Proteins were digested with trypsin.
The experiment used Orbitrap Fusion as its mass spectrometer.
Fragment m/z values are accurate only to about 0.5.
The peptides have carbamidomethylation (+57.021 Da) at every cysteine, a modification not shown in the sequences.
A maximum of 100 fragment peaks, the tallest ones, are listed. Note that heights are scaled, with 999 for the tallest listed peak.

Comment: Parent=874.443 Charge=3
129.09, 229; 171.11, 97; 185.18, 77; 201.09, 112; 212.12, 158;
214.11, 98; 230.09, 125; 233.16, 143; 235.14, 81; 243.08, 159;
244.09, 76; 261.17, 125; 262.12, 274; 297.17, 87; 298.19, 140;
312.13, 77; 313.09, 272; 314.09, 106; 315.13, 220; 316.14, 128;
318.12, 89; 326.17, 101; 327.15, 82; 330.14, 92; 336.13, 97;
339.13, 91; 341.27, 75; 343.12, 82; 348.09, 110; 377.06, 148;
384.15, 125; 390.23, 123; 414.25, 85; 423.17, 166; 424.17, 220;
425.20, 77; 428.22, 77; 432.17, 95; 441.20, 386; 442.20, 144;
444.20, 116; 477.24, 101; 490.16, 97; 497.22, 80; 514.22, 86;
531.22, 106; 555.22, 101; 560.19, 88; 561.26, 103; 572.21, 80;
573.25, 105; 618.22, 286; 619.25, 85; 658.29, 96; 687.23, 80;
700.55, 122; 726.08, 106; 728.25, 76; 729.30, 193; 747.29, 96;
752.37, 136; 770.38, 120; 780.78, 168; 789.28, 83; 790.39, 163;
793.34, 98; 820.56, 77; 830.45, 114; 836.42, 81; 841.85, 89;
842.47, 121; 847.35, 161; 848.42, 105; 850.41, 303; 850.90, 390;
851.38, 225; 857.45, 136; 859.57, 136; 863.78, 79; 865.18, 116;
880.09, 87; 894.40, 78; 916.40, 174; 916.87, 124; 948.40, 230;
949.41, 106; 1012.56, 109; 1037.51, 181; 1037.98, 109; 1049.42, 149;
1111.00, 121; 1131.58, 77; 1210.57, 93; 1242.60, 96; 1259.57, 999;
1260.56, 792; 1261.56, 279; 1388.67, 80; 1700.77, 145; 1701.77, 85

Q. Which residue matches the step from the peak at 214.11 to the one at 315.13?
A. They sit 101.02 apart, and that matches threonine (T) (residue mass 101.05).

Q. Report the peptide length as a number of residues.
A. 25 residues in total.

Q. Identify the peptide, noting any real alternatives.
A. GGVTSFLEMPNTKPLTTTQGALDDK, 0.99

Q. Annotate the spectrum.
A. 262.12 is y2; 377.06 is y3; 490.16 is y4; 561.26 is y5; 618.22 is y6; 847.35 is y8; 424.17 is y8++; 948.40 is y9; 1049.42 is y10; 1259.57 is y12; 497.22 is y14+++; 850.90 is y16++; 916.40 is y17++; 1037.51 is y19++; 1111.00 is y20++; 214.11 is b3; 315.13 is b4; 728.25 is y7-H2O; 729.30 is y7-NH3; 1242.60 is y12-NH3; 297.17 is b4-H2O; 384.15 is b5-H2O; 531.22 is b6-H2O; 894.40 is a9; 619.25 is y6 isotope; 848.42 is y8 isotope; 949.41 is y9 isotope; 1260.56 is y12 isotope

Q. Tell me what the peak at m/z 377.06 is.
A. The peak at m/z 377.06 is assigned to y3, which represents the last 3 residues (DDK), charge 1+.

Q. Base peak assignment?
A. You are looking at y12 at m/z 1259.57, which corresponds to the last 12 residues (PLTTTQGALDDK), charge 1+.